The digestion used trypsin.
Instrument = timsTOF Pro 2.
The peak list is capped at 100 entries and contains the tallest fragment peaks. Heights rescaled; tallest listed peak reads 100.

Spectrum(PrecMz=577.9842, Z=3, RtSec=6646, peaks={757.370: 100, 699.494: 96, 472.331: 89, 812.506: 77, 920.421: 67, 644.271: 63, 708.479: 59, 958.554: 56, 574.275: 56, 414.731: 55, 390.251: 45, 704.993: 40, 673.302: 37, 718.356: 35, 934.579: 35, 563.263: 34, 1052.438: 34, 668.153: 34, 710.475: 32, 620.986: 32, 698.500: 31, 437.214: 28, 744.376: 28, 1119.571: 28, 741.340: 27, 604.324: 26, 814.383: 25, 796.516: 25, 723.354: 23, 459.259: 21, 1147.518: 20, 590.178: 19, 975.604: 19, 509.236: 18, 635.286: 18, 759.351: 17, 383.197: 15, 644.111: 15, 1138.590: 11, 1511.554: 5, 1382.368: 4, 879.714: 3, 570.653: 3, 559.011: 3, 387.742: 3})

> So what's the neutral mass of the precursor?
1730.931 Da, obtained as 3 × (m/z − 1.00728).

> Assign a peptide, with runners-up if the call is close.
REPM(+15.99)NIYNLIAIIR, probability 99%

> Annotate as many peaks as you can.
b3+ (383.20) | y4+ (472.33) | b8-NH3++ (509.24) | b9++ (574.28) | int. PM(+15.99)NIY (635.29) | b5+ (644.27) | y6+ (698.50) | b6+ (757.37) | b7+ (920.42) | y8-NH3+ (958.55) | y8+ (975.60)

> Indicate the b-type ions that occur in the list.
b3, b5, b6, b7 and b9.